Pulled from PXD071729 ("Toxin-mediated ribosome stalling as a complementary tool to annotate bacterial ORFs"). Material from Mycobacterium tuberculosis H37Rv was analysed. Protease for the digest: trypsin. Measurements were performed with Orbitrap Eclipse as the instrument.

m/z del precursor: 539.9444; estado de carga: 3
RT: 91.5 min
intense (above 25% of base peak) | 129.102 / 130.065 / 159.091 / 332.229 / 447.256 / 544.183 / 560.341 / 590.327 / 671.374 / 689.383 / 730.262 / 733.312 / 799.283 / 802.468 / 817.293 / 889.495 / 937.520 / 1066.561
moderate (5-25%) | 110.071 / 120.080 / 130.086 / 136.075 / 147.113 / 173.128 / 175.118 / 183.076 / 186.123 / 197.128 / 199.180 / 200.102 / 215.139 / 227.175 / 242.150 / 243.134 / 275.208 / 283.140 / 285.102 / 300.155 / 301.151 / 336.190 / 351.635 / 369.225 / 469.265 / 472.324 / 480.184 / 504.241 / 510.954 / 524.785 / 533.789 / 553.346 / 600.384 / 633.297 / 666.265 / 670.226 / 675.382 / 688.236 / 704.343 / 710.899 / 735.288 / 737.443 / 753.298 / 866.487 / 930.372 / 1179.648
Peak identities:
y1 +R	175.118
y4 +AEE	504.241
y7 +GGD	733.312
b2 +LI	227.175
a2	199.180
Peptide: LIVM[Oxidation]IGEIGGDAEER (fairly confident)
Chemical formula: C68H116N18O25S
Monoisotopic mass: 1616.8080 Da
Share of listed intensity explained: 6%
Cleavages seen: 4 of 14
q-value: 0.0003
From protein: Succinate--CoA ligase [ADP-forming] subunit alpha (sucD, P9WGC7)
Protein positions: 215-229
Residues the ladder does not order: V3-I8, G9-D11, A12-E14
Probable co-eluting peptide: HM[Oxidation]GSDWSIEIDGKK/3 at m/z 540.26, with y1 147.113, y2 275.208, b2 285.102, y3 332.229, y4 447.256, b5 544.183, y5 560.341, y6 689.383, b6 730.262, y7 802.468, b7 817.293, y8 889.495, b8 930.372